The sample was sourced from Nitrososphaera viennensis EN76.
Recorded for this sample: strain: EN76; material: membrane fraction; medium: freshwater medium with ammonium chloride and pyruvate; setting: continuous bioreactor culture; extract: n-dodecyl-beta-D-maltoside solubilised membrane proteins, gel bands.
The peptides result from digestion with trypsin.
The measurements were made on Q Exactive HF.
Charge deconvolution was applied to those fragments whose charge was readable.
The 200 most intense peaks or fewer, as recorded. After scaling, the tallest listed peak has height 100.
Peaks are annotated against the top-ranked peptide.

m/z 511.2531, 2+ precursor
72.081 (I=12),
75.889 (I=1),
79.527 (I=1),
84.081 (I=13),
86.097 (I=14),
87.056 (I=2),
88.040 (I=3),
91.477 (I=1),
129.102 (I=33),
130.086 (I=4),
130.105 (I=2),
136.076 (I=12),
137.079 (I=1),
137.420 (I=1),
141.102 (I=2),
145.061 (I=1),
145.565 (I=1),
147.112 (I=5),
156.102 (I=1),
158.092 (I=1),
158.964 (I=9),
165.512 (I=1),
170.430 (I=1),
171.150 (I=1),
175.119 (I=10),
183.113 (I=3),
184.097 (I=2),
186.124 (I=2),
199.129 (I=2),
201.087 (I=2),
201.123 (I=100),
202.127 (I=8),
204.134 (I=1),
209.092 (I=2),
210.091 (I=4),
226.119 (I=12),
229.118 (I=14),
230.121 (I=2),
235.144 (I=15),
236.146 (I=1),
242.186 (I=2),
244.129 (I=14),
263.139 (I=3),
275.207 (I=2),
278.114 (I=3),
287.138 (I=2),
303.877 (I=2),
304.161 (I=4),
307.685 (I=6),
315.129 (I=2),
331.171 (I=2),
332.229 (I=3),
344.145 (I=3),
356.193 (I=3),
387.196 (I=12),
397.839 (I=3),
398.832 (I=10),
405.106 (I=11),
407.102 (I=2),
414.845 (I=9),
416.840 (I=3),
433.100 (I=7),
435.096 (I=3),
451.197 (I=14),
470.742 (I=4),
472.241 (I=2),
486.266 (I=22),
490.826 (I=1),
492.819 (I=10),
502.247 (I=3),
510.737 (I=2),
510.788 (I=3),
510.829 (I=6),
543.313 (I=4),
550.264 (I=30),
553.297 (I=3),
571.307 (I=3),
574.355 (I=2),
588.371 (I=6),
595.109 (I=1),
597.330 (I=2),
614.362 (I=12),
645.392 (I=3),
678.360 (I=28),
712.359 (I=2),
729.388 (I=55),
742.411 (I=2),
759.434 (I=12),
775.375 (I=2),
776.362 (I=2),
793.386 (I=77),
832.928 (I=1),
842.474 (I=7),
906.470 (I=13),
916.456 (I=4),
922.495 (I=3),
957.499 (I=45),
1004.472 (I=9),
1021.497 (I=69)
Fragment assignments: 72.081 Imm-V, 84.081 Imm-K-NH3, 86.097 Imm-L/I, 88.040 a1, 158.092 y1-NH3, 175.119 y1, 201.123 a2, 202.127 a2 13C, 229.118 b2, 230.121 b2 13C, 244.129 internal DK, 287.138 y2-NH3, 304.161 y2, 331.171 y5-NH3++, 344.145 b3, 387.196 y3-CH4SO, 451.197 y3, 472.241 b4, 486.266 y4-CH4SO, 502.247 p-H2O++, 543.313 a5, 550.264 y4, 553.297 b5-H2O, 571.307 b5, 614.362 y5-CH4SO, 678.360 y5, 729.388 y6-CH4SO, 775.375 y6-H2O, 776.362 y6-NH3, 793.386 y6, 842.474 y7-CH4SO, 906.470 y7, 1021.497 p
Sequence: DIDKVM[+15.9949]ER, probability 0.99
Modified residues: oxidation on M6
Error: +0.6 ppm
Intensity explained: 64%
Protein: Protoheme IX farnesyltransferase (ctaB-1, A0A060HMV6)
Neutral mass: 1020.492 Da